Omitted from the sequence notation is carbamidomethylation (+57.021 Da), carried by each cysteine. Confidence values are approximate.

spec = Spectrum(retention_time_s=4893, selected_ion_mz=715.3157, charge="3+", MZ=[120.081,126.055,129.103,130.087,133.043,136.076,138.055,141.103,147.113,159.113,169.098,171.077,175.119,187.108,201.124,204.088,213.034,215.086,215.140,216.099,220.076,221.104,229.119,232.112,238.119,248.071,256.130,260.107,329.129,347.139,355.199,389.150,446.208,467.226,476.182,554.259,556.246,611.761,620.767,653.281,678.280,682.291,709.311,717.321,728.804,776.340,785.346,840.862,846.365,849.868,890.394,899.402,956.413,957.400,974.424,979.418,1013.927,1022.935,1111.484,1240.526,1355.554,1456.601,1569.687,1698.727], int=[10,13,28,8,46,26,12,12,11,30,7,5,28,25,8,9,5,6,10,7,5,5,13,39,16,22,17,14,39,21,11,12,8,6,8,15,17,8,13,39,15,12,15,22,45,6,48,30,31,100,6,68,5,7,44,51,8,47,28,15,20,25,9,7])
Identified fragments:
mz,ion
175.119,y1 +R
467.226,y3 +YE
554.259,y4 +S
717.321,y5 +Y
846.365,y6 +E
974.424,y7 +Q
1111.484,y8 +H
556.246,y8²⁺
1240.526,y9 +E
620.767,y9²⁺
1355.554,y10 +D
678.280,y10²⁺
1456.601,y11 +T
728.804,y11²⁺
1569.687,y12 +L
785.346,y12²⁺
1698.727,y13 +E
849.868,y13²⁺
899.402,y14²⁺ +V
979.418,y15²⁺ +C
653.281,y15³⁺
1022.935,y16²⁺ +S
682.291,y16³⁺
187.108,b2 +VS
347.139,b3 +C
446.208,b4 +V
956.413,y7-H2O
957.400,y7-NH3
611.761,y9-H2O²⁺
776.340,y12-H2O²⁺
840.862,y13-H2O²⁺
890.394,y14-H2O²⁺
1013.927,y16-H2O²⁺
169.098,b2-H2O
329.129,b3-H2O
159.113,a2
709.311,p-H2O³⁺
201.124,internal-VE-CO
215.140,internal-LT
220.076,internal-SC-CO
229.119,internal-VE
232.112,internal-CV-CO
248.071,internal-SC
260.107,internal-CV
389.150,internal-CVE
476.182,internal-SCVE
133.043,immonium C(cam)
136.076,immonium Y
Potential peptides: {"VSCVELTDEHQEYSYER": "99%"}
Calculated monoisotopic mass: 2142.9164 Da
Error: +4.1 ppm
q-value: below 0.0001
Order not fixed by the main ion series: Y15-E16

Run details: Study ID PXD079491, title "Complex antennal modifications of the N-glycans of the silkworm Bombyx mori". The analysed material came from Bombyx mori. Silkworm proteins, HILIC-enriched and trypsin-digested in solution (or gel bands in-gel digested), run on an Ultimate 3000 nano-HPLC with PepMap precolumn and a Q Exactive HF by LC-MS/MS. Experimental condition: extract: HILIC glycopeptide enrichment, trypsin in-solution digest. Proteolysis: trypsin. Mass spectrometer: Q Exactive HF. Fragmentation method: HCD.